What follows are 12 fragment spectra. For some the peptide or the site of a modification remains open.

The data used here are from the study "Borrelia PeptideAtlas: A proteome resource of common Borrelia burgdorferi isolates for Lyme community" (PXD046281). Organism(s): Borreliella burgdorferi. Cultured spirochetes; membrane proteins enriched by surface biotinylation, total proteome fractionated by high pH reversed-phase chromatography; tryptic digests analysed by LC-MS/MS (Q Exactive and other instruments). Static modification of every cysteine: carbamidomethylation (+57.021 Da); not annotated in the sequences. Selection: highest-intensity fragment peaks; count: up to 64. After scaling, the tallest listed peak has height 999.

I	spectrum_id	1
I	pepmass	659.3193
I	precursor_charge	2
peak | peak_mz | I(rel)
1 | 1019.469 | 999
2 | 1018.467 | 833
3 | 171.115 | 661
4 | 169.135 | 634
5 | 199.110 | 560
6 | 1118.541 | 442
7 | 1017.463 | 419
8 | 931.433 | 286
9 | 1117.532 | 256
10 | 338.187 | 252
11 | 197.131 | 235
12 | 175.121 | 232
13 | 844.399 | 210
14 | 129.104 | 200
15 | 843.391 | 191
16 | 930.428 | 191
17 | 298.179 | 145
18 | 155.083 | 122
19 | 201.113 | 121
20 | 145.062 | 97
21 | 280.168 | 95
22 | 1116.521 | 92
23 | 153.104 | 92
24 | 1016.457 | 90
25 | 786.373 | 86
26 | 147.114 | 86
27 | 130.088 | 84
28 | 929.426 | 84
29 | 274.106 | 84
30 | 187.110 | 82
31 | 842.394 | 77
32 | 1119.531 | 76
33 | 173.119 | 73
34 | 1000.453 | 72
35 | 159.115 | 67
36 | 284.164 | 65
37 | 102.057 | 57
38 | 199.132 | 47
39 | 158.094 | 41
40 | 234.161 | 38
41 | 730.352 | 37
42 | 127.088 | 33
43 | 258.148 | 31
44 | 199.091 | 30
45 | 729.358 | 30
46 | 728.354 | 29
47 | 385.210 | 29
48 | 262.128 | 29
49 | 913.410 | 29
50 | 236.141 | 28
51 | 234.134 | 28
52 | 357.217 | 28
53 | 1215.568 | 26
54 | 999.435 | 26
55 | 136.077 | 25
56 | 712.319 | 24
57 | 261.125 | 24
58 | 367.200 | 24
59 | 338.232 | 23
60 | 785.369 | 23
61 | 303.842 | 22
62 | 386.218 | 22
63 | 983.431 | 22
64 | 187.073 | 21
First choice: [Acetyl]-KQSFTYAN[Deamidated]TSK
Posterior probability: 65%
Other candidates: [Acetyl]-KQ[Deamidated]SFTYANTSK, 20%; [Acetyl]-KQSFTYANTSK at M+1, 10%
Neutral mass: 1316.624 Da
Labelled peaks (best match):
129.104 → y1-18
130.088 → y1-17
136.077 → Imm-Y
147.114 → y1
171.115 → b1
261.125 → y5^2+
386.218 → b3
785.369 → y7
983.431 → b8
1019.469 → y9

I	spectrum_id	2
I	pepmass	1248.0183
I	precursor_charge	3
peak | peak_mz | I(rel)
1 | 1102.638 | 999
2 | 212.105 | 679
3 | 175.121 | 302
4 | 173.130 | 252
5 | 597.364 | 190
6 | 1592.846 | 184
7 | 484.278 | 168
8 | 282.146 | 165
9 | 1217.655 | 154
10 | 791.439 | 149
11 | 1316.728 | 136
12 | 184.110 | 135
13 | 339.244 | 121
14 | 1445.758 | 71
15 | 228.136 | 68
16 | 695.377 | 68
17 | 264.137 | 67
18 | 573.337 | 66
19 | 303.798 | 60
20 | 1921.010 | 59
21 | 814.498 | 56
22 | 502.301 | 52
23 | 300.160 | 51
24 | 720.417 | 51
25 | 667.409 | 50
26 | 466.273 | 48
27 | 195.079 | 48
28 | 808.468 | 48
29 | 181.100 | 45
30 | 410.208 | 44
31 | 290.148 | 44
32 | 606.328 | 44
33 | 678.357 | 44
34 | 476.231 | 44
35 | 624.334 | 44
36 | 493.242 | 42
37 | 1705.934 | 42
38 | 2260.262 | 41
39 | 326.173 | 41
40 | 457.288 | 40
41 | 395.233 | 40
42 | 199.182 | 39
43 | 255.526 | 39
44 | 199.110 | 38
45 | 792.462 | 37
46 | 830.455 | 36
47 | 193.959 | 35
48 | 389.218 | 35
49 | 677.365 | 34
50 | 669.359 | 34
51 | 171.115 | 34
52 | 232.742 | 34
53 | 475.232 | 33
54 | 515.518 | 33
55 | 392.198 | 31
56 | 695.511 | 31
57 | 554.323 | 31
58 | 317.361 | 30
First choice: unknown
Neutral mass: 3741.033 Da

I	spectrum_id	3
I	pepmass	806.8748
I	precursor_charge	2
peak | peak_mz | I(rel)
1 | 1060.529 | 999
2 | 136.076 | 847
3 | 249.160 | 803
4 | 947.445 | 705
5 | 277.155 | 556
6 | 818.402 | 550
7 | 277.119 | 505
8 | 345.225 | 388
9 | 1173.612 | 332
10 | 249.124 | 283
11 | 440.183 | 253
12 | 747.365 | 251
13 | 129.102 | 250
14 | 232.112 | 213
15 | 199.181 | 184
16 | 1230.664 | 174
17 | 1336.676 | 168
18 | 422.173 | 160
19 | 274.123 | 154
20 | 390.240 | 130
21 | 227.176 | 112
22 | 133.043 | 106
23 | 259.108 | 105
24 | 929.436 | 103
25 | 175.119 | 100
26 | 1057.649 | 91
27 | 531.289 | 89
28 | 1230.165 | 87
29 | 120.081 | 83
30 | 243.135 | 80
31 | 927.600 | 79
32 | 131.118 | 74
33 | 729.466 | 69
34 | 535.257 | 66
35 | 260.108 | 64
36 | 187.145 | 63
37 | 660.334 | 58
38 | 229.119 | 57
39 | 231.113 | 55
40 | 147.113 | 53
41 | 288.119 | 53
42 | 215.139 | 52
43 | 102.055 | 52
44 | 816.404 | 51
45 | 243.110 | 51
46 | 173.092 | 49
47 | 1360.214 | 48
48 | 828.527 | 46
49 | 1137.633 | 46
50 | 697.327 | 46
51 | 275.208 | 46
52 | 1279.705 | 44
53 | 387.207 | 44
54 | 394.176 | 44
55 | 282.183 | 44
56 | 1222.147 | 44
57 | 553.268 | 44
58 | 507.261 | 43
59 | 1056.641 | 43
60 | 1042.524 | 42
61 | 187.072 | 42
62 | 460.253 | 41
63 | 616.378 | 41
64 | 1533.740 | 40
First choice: unknown
Neutral mass: 1611.735 Da

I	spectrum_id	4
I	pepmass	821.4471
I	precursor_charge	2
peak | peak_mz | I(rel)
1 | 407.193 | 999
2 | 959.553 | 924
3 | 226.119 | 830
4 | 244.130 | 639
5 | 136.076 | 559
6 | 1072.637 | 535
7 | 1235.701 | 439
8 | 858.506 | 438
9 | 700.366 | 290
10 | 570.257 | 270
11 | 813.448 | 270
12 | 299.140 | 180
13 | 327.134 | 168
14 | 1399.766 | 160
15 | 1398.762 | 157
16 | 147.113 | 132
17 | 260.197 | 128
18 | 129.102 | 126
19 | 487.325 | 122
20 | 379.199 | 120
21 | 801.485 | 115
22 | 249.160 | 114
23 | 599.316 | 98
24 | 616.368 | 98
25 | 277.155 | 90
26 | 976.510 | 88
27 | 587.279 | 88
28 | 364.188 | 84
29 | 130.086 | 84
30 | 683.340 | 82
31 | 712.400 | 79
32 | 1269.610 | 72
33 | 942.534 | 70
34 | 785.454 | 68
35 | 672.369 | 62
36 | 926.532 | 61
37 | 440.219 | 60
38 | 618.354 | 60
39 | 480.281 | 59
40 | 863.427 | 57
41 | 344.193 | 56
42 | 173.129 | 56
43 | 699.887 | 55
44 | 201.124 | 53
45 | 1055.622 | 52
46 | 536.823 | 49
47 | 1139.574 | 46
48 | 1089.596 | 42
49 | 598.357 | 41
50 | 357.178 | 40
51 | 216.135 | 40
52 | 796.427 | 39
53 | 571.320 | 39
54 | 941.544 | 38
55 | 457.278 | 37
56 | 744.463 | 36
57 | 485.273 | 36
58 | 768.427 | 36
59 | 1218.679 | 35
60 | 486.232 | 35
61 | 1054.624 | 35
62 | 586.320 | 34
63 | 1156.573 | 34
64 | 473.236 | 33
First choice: [Acetyl]-SIYYITGGKENILK at M+1
Posterior probability: 99%
Elemental formula: C76H121N17O23
Backbone bonds with an ion: 11 of 13
Neutral mass: 1640.880 Da (M+1 peak)
Labelled peaks:
129.102 → y1-18
130.086 → y1-17
136.076 → Imm-Y
147.113 → y1
249.160 → int. IY-28
260.197 → y2
277.155 → int. IY
299.140 → int. YY-28
327.134 → int. YY
344.193 → int. TGGK
357.178 → int. ENI
440.219 → int. IYY
480.281 → y9^2+
485.273 → int. KENI
487.325 → y4
536.823 → y10^2+
598.357 → y5-18
616.368 → y5
618.354 → y11^2+
699.887 → y12^2+
744.463 → y6
801.485 → y7
858.506 → y8
941.544 → y9-18
942.534 → y9-17
959.553 → y9
1054.624 → y10-18
1055.622 → y10-18 M+1
1072.637 → y10
1218.679 → y11-17
1235.701 → y11
1398.762 → y12
1399.766 → y12 M+1

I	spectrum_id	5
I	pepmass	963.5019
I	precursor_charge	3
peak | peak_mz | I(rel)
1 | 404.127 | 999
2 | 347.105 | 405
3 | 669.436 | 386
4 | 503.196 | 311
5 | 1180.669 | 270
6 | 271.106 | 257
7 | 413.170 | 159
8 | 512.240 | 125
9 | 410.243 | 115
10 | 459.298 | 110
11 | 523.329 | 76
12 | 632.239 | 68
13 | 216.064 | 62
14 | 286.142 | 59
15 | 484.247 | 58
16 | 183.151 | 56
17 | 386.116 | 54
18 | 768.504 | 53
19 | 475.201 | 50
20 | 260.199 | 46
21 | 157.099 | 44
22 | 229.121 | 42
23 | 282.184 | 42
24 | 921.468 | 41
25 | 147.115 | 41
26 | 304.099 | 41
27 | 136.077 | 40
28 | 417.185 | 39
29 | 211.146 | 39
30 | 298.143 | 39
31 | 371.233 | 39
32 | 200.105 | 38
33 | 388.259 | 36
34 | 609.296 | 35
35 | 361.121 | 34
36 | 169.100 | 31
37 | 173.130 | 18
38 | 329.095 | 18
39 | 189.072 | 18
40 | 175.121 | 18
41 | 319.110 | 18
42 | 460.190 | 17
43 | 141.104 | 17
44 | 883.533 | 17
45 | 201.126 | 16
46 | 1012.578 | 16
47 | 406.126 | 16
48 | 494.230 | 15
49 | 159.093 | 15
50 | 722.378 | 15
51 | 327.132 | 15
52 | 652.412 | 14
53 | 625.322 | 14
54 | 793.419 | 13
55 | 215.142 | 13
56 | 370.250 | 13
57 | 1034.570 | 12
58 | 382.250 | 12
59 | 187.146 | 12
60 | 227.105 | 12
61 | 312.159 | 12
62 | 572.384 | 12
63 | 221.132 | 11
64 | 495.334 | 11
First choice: unassigned
Neutral mass: 2887.484 Da

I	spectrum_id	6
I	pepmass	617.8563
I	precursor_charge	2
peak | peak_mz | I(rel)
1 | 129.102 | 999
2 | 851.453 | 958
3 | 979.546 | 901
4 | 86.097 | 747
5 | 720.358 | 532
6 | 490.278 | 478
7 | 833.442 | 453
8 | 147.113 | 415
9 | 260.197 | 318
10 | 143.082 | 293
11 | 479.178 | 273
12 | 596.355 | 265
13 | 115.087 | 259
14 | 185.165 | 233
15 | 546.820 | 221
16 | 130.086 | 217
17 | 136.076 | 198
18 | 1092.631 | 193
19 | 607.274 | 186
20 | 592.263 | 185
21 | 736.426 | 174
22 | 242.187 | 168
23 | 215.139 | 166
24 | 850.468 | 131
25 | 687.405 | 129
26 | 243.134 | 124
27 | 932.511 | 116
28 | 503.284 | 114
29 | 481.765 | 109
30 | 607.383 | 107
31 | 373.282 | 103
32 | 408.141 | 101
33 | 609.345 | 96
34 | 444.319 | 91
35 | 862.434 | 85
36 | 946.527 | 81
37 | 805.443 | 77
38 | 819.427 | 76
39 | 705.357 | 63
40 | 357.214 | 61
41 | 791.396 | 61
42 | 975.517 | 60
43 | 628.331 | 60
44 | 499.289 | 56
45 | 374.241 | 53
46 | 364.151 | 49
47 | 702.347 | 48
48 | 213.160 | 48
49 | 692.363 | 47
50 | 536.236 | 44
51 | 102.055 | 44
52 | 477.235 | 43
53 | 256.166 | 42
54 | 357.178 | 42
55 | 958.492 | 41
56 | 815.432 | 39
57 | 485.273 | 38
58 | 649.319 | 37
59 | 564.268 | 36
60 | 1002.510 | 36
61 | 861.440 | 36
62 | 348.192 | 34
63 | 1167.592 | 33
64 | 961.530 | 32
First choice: [Acetyl]-VIKDEYALIK at M+1
Posterior probability: 90%
Elemental formula: C58H96N12O17
Backbone bonds with an ion: 9 of 9
Neutral mass: 1233.698 Da (M+1 peak)
Labelled peaks:
86.097 → Imm-L/I
102.055 → Imm-E
129.102 → y1-18
130.086 → y1-17
136.076 → Imm-Y
147.113 → y1
242.187 → y2-18
260.197 → y2
348.192 → int. YAL
357.214 → int. IKD
364.151 → int. EYA
373.282 → y3
408.141 → int. DEY
444.319 → y4
477.235 → int. EYAL
479.178 → int. DEYA
481.765 → y8-17^2+
490.278 → y8^2+
536.236 → int. KDEY
546.820 → y9^2+
607.383 → y5
736.426 → y6
833.442 → y7-18
851.453 → y7
861.440 → b7
862.434 → b7 M+1
961.530 → y8-18
979.546 → y8
1092.631 → y9

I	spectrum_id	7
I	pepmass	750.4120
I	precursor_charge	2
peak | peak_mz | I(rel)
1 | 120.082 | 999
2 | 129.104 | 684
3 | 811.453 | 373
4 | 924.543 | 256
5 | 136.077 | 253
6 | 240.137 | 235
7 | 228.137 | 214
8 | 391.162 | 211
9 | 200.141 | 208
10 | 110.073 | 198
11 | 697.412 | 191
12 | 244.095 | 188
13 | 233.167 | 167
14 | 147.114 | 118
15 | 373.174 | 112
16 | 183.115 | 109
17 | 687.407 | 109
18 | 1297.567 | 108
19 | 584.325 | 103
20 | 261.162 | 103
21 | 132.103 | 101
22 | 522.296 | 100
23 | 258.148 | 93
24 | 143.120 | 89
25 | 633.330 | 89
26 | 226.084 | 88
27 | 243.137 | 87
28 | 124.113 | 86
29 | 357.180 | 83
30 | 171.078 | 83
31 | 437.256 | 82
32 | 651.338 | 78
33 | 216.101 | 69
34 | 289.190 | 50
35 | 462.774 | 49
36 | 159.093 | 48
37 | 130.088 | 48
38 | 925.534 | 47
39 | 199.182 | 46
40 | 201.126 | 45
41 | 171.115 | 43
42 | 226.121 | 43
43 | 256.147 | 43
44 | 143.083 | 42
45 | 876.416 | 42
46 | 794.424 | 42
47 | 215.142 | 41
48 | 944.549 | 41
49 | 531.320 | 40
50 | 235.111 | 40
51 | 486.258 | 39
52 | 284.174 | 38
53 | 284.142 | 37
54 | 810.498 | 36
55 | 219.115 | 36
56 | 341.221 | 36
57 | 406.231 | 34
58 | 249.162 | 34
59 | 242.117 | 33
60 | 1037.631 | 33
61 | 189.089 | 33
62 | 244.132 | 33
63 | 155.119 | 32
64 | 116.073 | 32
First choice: [Acetyl]-SIN[Deamidated]ILINEGNKNK
Posterior probability: 75%
Other candidates: [Acetyl]-SINILIN[Deamidated]EGNKNK, 15%
The doubt is over which residue is modified.
Neutral mass: 1498.809 Da
Labelled peaks (best match):
129.104 → y1-18
130.088 → y1-17
147.114 → y1
215.142 → a2
243.137 → b2
244.132 → y2-17
261.162 → y2
486.258 → y4-17
584.325 → b5
697.412 → b6
794.424 → b7-17
811.453 → b7

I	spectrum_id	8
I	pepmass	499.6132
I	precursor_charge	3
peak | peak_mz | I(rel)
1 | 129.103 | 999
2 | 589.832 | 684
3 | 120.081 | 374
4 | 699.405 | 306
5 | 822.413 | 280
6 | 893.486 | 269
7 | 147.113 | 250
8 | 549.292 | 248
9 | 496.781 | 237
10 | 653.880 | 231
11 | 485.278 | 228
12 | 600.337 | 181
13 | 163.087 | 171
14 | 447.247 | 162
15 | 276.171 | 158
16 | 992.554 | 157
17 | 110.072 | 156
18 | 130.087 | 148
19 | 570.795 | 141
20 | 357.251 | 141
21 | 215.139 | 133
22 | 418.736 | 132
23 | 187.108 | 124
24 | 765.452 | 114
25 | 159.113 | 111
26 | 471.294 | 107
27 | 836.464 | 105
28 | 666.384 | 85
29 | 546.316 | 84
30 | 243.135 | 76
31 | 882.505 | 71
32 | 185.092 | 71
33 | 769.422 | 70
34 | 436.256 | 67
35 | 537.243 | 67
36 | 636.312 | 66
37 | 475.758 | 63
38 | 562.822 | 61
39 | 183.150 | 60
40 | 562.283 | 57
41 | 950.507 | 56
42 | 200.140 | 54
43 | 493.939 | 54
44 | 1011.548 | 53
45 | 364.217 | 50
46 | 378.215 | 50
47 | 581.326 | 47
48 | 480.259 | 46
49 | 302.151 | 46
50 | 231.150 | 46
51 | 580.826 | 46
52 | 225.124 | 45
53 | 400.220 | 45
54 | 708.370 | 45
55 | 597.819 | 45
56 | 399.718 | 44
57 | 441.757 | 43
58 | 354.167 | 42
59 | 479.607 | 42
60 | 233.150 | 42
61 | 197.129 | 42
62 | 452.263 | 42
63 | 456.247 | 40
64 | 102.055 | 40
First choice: [Acetyl]-FKSVVGHVENPLK at M+1
Posterior probability: 99%
Elemental formula: C69H110N18O19
Backbone bonds with an ion: 11 of 12
Neutral mass: 1495.818 Da (M+1 peak)
Labelled peaks:
102.055 → Imm-E
110.072 → Imm-H
120.081 → Imm-F
129.103 → y1-18
130.087 → y1-17
147.113 → y1
159.113 → int. SV-28
187.108 → int. SV
357.251 → y3
418.736 → y7^2+
436.256 → y12^3+
447.247 → y8^2+
471.294 → y4
496.781 → y9^2+
546.316 → y10^2+
580.826 → y11-18^2+
581.326 → y11-18^2+ M+1
589.832 → y11^2+
600.337 → y5
653.880 → y12^2+
699.405 → y6
836.464 → y7
893.486 → y8
992.554 → y9

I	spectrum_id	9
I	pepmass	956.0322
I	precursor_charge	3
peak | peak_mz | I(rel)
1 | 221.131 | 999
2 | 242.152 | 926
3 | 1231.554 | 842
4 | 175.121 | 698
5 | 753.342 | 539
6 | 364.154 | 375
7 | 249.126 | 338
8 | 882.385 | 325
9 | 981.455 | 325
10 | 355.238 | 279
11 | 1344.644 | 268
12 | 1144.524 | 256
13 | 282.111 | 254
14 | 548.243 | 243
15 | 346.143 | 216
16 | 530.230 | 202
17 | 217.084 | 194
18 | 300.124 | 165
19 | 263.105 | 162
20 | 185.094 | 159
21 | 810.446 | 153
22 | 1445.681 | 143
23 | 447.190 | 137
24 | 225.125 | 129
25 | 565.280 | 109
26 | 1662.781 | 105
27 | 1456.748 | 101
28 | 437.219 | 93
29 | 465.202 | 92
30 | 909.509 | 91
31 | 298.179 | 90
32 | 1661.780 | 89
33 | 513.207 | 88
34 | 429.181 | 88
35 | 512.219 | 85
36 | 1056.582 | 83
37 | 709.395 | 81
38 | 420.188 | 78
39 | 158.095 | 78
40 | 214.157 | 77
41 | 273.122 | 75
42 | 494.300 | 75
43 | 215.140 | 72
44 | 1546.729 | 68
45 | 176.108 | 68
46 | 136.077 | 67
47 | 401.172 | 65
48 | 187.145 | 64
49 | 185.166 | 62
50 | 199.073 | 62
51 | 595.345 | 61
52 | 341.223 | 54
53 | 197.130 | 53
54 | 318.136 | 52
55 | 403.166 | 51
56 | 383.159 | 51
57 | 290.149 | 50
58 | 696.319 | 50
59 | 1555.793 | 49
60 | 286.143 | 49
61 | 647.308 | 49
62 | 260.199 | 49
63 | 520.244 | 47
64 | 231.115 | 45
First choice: [Acetyl]-T[Phospho]VEES[Phospho]KT[Phospho]FDTTISYVEGMQFDR at M+1
Posterior probability: 70%
Other candidates: [Acetyl]-TVEES[Phospho]KT[Phospho]FDT[Phospho]TISYVEGMQFDR at M+1, 5%; [Acetyl]-T[Phospho]VEES[Phospho]KTFDT[Phospho]TISYVEGMQFDR at M+1, 5%
The doubt is over which residue is modified.
Neutral mass: 2865.075 Da (M+1 peak)
Labelled peaks (best match):
136.077 → Imm-Y
158.095 → y1-17
175.121 → y1
187.145 → int. TI-28
197.130 → int. TI-18
199.073 → int. DT-18
215.140 → int. TI
217.084 → int. DT
225.125 → b2-98
263.105 → int. FD
273.122 → y2-17
286.143 → int. VEG
290.149 → y2
300.124 → int. DTT-18
318.136 → int. DTT
346.143 → int. FDT-18
364.154 → int. FDT
420.188 → y3-17
437.219 → y3
465.202 → int. FDTT
565.280 → y4
696.319 → y5
753.342 → y6
882.385 → y7
981.455 → y8
1144.524 → y9
1231.554 → y10
1344.644 → y11
1445.681 → y12
1546.729 → y13
1661.780 → y14
1662.781 → y14 M+1

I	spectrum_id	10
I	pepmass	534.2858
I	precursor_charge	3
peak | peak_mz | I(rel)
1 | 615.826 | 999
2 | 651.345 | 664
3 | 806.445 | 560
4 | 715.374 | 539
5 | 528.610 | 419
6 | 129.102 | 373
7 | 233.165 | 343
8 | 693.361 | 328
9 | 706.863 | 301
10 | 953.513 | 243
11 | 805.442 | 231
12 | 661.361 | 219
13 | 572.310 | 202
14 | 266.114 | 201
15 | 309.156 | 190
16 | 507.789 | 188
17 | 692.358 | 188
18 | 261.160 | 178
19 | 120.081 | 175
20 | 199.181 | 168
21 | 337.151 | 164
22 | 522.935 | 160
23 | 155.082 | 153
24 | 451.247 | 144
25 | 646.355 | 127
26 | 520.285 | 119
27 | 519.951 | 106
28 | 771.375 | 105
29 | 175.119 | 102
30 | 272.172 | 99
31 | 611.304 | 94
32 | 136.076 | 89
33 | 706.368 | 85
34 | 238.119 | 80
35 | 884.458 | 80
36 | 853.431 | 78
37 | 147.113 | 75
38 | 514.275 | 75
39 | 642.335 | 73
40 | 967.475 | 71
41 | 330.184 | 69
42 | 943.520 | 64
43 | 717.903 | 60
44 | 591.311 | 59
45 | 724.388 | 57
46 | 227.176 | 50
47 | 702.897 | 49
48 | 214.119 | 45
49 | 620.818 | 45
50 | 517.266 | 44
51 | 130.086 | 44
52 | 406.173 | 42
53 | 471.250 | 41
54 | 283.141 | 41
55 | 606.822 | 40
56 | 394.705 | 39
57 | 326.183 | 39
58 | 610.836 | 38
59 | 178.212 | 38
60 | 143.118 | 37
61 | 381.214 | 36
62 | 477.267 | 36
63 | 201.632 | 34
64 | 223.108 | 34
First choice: no peptide assigned
Neutral mass: 1599.836 Da

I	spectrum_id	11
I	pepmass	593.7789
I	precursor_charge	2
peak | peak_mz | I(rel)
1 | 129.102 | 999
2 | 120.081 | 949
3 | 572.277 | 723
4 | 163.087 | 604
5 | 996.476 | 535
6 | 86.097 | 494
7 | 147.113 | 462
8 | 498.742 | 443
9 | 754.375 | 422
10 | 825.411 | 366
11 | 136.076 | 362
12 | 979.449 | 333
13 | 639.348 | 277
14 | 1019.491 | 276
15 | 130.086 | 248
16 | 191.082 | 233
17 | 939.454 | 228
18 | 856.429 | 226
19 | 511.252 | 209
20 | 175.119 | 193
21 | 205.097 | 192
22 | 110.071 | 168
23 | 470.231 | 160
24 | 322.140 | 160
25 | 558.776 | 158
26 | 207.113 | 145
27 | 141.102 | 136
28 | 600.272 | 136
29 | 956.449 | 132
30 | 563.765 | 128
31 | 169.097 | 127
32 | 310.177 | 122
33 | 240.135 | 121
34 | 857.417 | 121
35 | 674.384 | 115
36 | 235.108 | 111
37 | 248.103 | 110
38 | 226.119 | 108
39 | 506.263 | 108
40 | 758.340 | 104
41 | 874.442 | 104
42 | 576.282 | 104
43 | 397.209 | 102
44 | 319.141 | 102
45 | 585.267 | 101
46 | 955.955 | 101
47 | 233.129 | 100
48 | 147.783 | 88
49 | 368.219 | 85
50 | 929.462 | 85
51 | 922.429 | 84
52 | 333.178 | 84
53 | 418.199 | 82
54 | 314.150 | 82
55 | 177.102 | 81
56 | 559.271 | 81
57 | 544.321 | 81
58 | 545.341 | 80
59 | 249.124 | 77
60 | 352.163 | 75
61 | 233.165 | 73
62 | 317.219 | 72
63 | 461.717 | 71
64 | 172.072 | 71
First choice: [Acetyl]-FGNADKNSYK at M+1
Posterior probability: 90%
Elemental formula: C52H76N14O18
Backbone bonds with an ion: 9 of 9
Neutral mass: 1185.543 Da (M+1 peak)
Labelled peaks:
120.081 → Imm-F
129.102 → y1-18
130.086 → y1-17
136.076 → Imm-Y
147.113 → y1
172.072 → int. GN
310.177 → y2
397.209 → y3
461.717 → y8-17^2+
470.231 → y8^2+
498.742 → y9^2+
511.252 → y4
639.348 → y5
754.375 → y6
825.411 → y7
922.429 → y8-17
939.454 → y8
979.449 → y9-17
996.476 → y9

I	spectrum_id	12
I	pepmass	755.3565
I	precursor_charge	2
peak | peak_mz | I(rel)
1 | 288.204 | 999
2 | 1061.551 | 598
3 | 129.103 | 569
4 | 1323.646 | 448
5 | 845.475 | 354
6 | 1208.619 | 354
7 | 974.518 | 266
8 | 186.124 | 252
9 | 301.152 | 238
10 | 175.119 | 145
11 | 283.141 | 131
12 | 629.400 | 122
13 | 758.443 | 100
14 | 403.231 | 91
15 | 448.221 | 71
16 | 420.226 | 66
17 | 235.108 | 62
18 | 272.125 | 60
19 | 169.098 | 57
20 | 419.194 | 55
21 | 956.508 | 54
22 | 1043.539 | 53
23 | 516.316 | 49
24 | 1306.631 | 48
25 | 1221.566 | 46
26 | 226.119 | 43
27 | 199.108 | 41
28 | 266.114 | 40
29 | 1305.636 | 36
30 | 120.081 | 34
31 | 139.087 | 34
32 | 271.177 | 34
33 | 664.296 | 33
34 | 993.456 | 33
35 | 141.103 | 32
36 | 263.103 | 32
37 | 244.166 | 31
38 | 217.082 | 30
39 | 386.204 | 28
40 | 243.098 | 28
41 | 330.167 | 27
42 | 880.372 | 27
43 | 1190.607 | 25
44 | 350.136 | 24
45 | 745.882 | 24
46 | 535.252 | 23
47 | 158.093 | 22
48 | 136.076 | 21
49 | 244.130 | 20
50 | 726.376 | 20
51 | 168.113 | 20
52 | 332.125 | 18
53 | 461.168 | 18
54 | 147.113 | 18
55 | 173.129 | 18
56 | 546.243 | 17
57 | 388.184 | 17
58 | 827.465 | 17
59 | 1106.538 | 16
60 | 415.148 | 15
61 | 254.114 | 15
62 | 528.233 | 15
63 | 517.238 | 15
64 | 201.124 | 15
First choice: unknown
Neutral mass: 1508.698 Da